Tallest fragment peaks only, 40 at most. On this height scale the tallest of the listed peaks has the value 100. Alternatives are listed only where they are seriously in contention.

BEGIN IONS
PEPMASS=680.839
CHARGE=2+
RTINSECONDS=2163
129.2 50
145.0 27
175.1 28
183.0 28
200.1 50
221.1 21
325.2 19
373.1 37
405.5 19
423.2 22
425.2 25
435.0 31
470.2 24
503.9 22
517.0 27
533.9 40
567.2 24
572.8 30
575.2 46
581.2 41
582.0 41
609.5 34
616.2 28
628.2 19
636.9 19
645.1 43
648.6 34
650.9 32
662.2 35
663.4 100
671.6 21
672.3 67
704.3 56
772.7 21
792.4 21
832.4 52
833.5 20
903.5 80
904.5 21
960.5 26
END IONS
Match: AQEEAKEAELSR (secure)
Chemical formula: C55H93N17O23 | Monoisotopic mass: 1359.6630 Da | Intensity explained: 34% | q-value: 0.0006 | Protein's organism: Mus musculus | Measured neutral mass: 1359.663 Da | Stretches of unproven order: A1-Q2, A8-S11
Peak assignments:
- y1, 175.1
- b2-NH3, 183.0
- b2, 200.1
- y9^2, 517.0
- y5, 575.2
- y10^2, 581.2
- precursor-H2O^2, 671.6
- y6, 704.3
- y7, 832.4
- y7 M+1, 833.5
- y8, 903.5
- y8 M+1, 904.5

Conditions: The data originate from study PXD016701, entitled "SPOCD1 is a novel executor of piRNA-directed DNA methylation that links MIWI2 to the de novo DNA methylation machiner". Sample origin: Mus musculus. Sample details: material: foetal testis; time: embryonic day 16.5; genotype: wild type; treatment: benzonase; extract: anti-HA immunoprecipitation. enzyme=trypsin. Peptides were fragmented with HCD and the spectra were recorded on Orbitrap Fusion Lumos. Fragments were measured at unit resolution, so match them within 0.5 m/z.